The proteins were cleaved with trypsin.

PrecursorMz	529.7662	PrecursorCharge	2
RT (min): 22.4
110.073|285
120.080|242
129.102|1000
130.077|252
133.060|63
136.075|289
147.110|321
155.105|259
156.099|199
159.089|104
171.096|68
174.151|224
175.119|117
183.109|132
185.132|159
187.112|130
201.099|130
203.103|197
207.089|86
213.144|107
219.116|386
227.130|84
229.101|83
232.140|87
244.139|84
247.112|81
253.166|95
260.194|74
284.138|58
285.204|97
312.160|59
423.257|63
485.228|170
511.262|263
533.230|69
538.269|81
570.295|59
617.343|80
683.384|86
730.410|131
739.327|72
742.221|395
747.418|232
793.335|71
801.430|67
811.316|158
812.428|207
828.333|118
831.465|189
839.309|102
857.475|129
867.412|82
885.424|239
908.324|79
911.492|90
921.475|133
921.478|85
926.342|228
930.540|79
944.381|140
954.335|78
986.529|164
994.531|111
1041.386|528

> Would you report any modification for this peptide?
Yes, the following: oxidation on M1 and oxidation on M5.

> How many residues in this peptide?
8 residues long.

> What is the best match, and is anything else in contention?
M[Oxidation]VELM[Oxidation]YIK
ID confidence: 99%

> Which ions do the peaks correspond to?
m/z 129.102: y1-H2O
m/z 219.116: a2
m/z 147.110: y1
m/z 136.075: imm. Y
m/z 812.428: y6
m/z 911.492: y7
m/z 683.384: y5
m/z 229.101: b2-H2O
m/z 247.112: b2
m/z 260.194: y2
m/z 423.257: y3
m/z 570.295: y4

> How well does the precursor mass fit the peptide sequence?
The deviation from the calculated m/z of 529.7667 is -0.9 ppm.

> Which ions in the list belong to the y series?
y1, y2, y3, y4, y5, y6 and y7.

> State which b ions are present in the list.
b2.

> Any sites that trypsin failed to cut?
No, none.